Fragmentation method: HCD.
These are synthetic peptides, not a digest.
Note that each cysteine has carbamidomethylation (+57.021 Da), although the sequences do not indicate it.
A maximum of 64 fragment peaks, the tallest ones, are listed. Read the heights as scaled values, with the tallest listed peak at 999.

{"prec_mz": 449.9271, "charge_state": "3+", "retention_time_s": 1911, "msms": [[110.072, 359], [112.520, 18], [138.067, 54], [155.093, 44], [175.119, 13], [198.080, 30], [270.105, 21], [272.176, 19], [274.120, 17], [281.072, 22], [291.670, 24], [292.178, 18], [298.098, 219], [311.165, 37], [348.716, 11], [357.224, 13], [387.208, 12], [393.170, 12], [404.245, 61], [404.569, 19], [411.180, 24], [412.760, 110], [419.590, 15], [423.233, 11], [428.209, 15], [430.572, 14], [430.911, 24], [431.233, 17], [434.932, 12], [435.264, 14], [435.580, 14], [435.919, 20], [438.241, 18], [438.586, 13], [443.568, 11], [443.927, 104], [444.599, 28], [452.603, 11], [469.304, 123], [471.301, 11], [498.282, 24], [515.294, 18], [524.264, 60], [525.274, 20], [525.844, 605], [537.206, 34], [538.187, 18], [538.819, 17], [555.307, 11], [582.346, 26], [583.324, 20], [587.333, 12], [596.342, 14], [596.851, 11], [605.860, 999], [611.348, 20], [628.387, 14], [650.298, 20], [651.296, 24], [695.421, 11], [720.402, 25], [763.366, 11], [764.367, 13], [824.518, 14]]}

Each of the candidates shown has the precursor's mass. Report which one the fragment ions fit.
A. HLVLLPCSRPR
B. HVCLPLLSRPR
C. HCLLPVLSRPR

Option C, HCLLPVLSRPR. Matches among the b and y ions: 4 for A, 5 for B and 13 for C.

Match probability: 99%
Peak assignments: 605.860 = y10++, 525.844 = y9++, 110.072 = H immonium, 298.098 = b2, 469.304 = y8++, 412.760 = y7++, 443.927 = parent-H2O+++, 404.245 = y7-NH3++, 524.264 = b4, 311.165 = b5++, 411.180 = b3, 498.282 = y4-NH3, 270.105 = a2, 272.176 = y2, 628.387 = y5, 824.518 = y7, 175.119 = y1, 357.224 = internal-LSR, 587.333 = b10++, 393.170 = b3-H2O, 387.208 = internal-CLL, 596.851 = y10-H2O++